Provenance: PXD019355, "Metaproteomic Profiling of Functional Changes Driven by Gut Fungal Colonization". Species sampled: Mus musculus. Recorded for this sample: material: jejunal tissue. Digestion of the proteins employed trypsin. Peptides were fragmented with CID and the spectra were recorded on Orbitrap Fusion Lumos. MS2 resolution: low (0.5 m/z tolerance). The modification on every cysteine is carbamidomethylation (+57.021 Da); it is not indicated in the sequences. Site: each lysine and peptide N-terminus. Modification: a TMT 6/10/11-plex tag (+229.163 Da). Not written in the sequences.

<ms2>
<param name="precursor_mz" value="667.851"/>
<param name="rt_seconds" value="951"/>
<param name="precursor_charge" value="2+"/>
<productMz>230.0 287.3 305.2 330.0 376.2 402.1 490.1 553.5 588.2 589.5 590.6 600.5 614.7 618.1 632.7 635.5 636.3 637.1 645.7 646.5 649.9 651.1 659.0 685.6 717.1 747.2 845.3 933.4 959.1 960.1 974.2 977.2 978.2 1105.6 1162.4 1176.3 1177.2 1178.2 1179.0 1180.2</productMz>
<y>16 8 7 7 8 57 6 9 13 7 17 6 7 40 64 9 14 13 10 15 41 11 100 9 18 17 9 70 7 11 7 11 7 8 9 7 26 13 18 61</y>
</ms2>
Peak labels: 376.2 -> y1 +K, 490.1 -> y2 +N, 618.1 -> y3 +Q, 933.4 -> y6 +GEE, 287.3 -> b1 +G, 402.1 -> b2 +D, 588.2 -> b4 +GE, 845.3 -> b6 +EQ, 659.0 -> precursor-H2O 2+
Candidate: GDGEEQNK
Match confidence: 99%
Mods: only the fixed ones
Bond coverage: 6 of 7
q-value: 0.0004
Protein match: 14-3-3 protein epsilon (Ywhae, P62259)
Order taken from the database: G3-E4